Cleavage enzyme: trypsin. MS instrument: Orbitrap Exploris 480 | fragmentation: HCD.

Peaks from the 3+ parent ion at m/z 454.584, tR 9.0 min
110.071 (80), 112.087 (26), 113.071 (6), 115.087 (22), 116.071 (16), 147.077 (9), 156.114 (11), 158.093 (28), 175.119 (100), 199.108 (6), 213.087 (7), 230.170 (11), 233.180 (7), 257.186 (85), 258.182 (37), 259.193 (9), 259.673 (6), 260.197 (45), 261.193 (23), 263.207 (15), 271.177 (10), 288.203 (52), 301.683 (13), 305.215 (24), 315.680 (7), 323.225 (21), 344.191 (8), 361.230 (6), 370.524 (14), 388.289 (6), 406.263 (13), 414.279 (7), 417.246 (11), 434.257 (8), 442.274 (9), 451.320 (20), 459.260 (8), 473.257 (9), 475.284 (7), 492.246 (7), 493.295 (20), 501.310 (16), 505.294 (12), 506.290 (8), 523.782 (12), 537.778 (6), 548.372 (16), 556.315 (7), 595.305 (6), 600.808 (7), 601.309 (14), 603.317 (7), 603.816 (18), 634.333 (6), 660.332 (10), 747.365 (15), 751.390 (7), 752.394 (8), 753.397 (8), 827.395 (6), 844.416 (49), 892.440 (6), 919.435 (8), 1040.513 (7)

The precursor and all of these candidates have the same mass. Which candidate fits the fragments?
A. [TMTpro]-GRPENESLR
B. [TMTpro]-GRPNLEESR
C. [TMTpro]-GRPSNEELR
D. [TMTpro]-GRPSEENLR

Pick C, [TMTpro]-GRPSNEELR. How many b and y ions match? 6 for A, 4 for B, 9 for C and 7 for D.

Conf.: near certain
Annotation: y(1)+ at 175.119 | y(2)+ at 288.203 | y(3)+ at 417.246 | y(5)+ at 660.332 | y(6)+ at 747.365 | y(7)+ at 844.416 | b(2)++ at 259.673 | b(6)++ at 473.257 | b(7)++ at 537.778 | y(1)-NH3+ at 158.093 | y(2)-NH3+ at 271.177 | y(7)-NH3+ at 827.395 | y(8)-NH3++ at 492.246 | b(2)-NH3+ at 501.310 | immonium R-NH3 at 112.087 | whole tag at 305.215